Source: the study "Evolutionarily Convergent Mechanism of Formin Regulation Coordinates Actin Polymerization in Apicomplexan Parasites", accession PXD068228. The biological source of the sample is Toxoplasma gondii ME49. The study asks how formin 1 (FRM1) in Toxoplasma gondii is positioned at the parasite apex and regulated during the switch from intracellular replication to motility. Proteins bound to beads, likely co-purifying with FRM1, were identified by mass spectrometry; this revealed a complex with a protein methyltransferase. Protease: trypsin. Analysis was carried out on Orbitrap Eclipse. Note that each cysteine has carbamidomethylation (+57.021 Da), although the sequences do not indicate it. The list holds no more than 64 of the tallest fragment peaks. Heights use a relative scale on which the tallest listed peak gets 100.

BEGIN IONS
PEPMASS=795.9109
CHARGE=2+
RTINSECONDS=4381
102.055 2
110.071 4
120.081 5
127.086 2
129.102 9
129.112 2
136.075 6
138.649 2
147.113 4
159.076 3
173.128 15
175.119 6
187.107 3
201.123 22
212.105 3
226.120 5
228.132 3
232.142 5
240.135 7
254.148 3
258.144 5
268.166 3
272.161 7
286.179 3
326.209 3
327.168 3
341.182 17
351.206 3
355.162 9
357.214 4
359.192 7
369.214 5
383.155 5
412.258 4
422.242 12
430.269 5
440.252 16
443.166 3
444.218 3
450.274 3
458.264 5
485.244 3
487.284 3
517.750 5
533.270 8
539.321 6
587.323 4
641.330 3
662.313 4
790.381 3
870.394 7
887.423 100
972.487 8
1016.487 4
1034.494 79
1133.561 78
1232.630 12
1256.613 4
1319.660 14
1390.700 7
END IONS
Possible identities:
1. SLASVVFPQEATEGR [99%]
Bonds covered: 10 of 14
Protein's organism: Toxoplasma gondii
Fragment ions: 175.12 y1, 232.14 y2, 533.27 y5, 662.31 y6, 887.42 y8, 444.22 y8 2+, 1034.49 y9, 517.75 y9 2+, 1133.56 y10, 1232.63 y11, 1319.66 y12, 1390.70 y13, 201.12 b2, 272.16 b3, 359.19 b4, 458.26 b5, 870.39 y8-NH3, 1016.49 y9-H2O, 254.15 b3-H2O, 341.18 b4-H2O, 440.25 b5-H2O, 539.32 b6-H2O, 173.13 a2, 430.27 a5, 159.08 internal-AS, 187.11 internal-SV, 226.12 internal-PQ, 240.14 internal-ASV-H2O, 258.14 internal-ASV, 268.17 internal-SVV-H2O, 286.18 internal-SVV, 355.16 internal-PQE, 357.21 internal-ASVV, 102.06 Imm-E, 120.08 Imm-F